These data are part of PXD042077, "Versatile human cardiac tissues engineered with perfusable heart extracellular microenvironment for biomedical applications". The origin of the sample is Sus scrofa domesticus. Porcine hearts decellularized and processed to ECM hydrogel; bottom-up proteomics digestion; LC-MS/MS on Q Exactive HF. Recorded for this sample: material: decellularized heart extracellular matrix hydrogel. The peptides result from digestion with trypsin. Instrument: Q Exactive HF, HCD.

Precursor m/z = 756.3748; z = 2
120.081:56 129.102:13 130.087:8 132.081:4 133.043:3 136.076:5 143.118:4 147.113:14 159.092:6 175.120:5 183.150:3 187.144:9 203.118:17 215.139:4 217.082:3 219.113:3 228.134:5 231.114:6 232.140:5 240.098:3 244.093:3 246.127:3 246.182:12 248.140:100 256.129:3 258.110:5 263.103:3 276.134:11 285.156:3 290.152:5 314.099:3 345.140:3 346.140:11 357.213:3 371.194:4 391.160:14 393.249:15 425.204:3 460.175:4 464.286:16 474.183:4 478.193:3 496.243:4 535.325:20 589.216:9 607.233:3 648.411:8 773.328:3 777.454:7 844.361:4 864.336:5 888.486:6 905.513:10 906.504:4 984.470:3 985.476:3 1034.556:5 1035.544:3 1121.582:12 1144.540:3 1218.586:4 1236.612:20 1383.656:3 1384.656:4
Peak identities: y_1 147.113, y_2 246.182, y_3 393.249, y_4 464.286, y_5 535.325, y_6 648.411, y_7 777.454, y_8 905.513, y_9 1034.556, y_10 1121.582, y_11 1236.612, b_2 276.134, b_3 391.160, b_4 478.193, b_5 607.233, b_7 864.336, y_1-18 129.102, y_1-17 130.087, y_8-17 888.486, y_11-18 1218.586, b_4-18 460.175, b_5-18 589.216, a_2 248.140, internal-SE 217.082, internal-AF 219.113, internal-EQ-18 240.098, internal-EQ 258.110, internal-FD 263.103, internal-AAF 290.152, internal-SEQ 345.140, internal-QEI 371.194, internal-SEQE 474.183, imm(F) 120.081
Top candidate: [Carbamidomethyl]-AFDSEQEIAAFVK
Certainty: 70%
Observed mass: 1510.735 Da